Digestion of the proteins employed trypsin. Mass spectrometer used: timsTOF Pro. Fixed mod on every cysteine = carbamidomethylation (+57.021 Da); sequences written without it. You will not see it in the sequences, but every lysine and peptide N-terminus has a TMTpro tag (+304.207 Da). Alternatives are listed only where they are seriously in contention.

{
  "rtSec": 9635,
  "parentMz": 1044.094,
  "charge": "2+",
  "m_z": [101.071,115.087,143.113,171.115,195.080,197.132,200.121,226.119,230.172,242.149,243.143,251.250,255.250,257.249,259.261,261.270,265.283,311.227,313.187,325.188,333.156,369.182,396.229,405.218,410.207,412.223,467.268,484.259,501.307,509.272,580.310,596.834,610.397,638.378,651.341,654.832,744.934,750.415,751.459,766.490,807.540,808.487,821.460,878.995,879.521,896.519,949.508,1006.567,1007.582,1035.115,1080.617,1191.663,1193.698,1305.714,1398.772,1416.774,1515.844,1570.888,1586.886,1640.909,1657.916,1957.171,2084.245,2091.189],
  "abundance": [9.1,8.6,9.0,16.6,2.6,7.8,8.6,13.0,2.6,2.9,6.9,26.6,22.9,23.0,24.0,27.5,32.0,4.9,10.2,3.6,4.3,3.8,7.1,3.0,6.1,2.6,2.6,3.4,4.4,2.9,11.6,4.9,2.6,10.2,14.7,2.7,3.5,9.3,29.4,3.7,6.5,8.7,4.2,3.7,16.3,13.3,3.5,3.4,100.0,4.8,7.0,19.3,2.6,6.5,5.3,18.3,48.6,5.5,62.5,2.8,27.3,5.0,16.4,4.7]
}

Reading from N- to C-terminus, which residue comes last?
L/I, leucine or isoleucine.

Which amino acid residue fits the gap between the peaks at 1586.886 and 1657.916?
The gap amounts to 71.030; the matching residue is alanine (A) at residue mass 71.037.

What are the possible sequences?
VSFLGAQPSPQVAAVAQL
Reliability: 99%
Competing matches: nothing close

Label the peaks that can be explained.
501.31 (y5+), 896.52 (y9+), 1080.62 (y11+), 638.38 (b3+), 751.46 (b4+), 808.49 (b5+), 879.52 (b6+), 1007.58 (b7+), 1191.66 (b9+), 1416.77 (b11+), 1515.84 (b12+), 1586.89 (b13+), 1657.92 (b14+), 242.15 (y2-H2O+), 313.19 (y3-H2O+), 1398.77 (b11-H2O+), 1640.91 (b14-NH3+), 226.12 (int. QP), 325.19 (int. PQV), 509.27 (int. PSPQV), 580.31 (int. PSPQVA), 101.07 (Q immonium)